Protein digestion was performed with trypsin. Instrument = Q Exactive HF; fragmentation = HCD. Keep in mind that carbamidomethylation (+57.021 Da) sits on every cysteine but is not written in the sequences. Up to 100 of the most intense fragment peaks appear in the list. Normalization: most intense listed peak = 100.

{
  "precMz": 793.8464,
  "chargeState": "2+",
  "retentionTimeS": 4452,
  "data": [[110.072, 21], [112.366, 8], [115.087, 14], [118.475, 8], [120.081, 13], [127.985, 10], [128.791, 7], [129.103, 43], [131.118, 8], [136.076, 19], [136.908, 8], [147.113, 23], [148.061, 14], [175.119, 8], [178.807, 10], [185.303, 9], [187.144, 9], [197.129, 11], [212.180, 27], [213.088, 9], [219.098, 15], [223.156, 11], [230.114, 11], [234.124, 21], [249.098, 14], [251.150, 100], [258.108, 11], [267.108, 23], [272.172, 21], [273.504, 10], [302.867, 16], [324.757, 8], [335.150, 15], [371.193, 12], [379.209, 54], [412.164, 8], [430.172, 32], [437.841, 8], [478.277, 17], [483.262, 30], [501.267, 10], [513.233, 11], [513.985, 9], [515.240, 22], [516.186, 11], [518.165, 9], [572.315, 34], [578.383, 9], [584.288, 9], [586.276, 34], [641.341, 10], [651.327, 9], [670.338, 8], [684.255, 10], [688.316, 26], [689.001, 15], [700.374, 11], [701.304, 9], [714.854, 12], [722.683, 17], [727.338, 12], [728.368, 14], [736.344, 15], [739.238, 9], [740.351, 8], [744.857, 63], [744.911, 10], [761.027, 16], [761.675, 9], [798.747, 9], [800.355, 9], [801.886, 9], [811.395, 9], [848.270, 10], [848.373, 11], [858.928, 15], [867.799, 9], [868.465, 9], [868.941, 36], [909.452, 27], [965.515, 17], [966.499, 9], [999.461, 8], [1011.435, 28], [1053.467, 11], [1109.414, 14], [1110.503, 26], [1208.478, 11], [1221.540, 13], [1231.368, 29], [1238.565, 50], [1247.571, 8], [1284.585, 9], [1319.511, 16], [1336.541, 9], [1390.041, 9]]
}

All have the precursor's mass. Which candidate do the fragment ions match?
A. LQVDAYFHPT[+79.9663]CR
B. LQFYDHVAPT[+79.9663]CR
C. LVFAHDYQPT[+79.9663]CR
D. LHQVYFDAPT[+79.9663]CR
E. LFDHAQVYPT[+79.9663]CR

Candidate D. How many b and y ions match? 2 for A, 3 for B, 2 for C, 10 for D and 4 for E.

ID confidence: firm, 99%
Peak identities: 251.150 is b2, 744.857 is precursor-H3PO4++, 379.209 is b3, 1238.565 is y10-H3PO4, 586.276 is y5-H3PO4, 1011.435 is y8-H3PO4, 1110.503 is y9-H3PO4, 688.316 is y11-H3PO4++, 515.240 is y4-H3PO4, 110.072 is immonium H, 136.076 is immonium Y, 478.277 is b4, 1319.511 is y10-NH3, 335.150 is y2, 1109.414 is y8, 120.081 is immonium F, 1208.478 is y9, 223.156 is a2, 848.373 is y7-H3PO4, 684.255 is y5, 641.341 is b5, 1336.541 is y10, 701.304 is y6-H3PO4, 175.119 is y1